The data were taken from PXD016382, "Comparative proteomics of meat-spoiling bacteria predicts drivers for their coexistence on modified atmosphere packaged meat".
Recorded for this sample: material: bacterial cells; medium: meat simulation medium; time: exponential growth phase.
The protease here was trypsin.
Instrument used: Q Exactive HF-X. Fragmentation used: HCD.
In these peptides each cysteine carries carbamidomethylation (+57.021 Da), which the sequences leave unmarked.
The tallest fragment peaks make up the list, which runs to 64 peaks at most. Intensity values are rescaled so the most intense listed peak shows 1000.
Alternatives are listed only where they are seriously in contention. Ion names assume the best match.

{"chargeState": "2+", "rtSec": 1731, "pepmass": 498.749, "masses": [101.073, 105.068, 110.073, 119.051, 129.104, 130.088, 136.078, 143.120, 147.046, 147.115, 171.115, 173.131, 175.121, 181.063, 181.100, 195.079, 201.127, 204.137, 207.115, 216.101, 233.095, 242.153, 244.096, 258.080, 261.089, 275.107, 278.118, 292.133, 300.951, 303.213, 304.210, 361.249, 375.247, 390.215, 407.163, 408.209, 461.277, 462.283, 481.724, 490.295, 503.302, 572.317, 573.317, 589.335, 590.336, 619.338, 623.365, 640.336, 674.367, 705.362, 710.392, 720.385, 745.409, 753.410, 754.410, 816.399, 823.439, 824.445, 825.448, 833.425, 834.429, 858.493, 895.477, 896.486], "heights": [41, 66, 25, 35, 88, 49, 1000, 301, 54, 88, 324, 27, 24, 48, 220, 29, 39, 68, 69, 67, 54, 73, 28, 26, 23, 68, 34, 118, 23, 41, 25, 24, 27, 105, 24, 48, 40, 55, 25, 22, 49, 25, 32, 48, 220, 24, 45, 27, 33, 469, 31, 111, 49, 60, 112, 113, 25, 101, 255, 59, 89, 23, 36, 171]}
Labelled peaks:
mz,ion
101.07,Q immonium
136.08,Y immonium
173.13,int(SL-CO)
175.12,y1
201.13,int(SL)
216.10,int(SAG)
244.10,int(QD)
275.11,b2-NH3
292.13,b2
390.22,y4
407.16,b3
408.21,y8-H2O++
503.30,y5
572.32,y6-H2O
590.34,y6
705.36,y7
816.40,y8-NH3
833.43,y8
Peptide call: YQDSLSAGR
Posterior probability: 0.99
PTMs: none
Molecular formula: C41H65N13O16
Matched intensity: 44%
Bond coverage: 6 of 8
Likely also present: VAAYQSAVGK [z=2] - y1 147.12, b2 171.12, y2 204.14, b3 242.15, y5 461.28, y6 589.34, y8 823.44